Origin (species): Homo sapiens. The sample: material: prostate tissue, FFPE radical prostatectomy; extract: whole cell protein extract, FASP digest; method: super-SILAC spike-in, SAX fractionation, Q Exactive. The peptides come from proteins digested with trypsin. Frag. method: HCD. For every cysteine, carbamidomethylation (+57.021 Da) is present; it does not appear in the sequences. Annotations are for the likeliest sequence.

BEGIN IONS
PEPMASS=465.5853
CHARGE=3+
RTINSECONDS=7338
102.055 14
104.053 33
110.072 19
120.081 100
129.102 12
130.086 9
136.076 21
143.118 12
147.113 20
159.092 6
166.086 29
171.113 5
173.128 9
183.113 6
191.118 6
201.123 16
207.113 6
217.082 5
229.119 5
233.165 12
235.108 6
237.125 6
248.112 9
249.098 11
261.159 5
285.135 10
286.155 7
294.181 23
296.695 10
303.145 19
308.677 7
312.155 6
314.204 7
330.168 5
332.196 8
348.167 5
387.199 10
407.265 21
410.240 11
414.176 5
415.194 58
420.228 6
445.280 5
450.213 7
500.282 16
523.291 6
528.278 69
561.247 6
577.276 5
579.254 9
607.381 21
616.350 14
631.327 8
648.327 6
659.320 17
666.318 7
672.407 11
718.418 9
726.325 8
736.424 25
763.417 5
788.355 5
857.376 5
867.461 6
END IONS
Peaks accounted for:
147.113 y1+ +K
294.181 y2+ +F
407.265 y3+ +L
607.381 y5+ +SI
736.424 y6+ +E
867.461 y7+ +M
415.194 b3+ +REE
528.278 b4+ +I
659.320 b5+ +M
788.355 b6+ +E
129.102 y1-H2O+
130.086 y1-NH3+
718.418 y6-H2O+
857.376 b7-H2O+
387.199 a3+
500.282 a4+
631.327 a5+
173.128 int. SI-CO
183.113 int. SI-H2O
201.123 int. SI
217.082 int. ES
233.165 int. LF-CO
261.159 int. LF
312.155 int. ESI-H2O
330.168 int. ESI
102.055 E immonium
104.053 M immonium
120.081 F immonium
Best hit: REEIMESILFK
Confidence: 0.99
Mods: none | Intensity explained: 63% | Species: Homo sapiens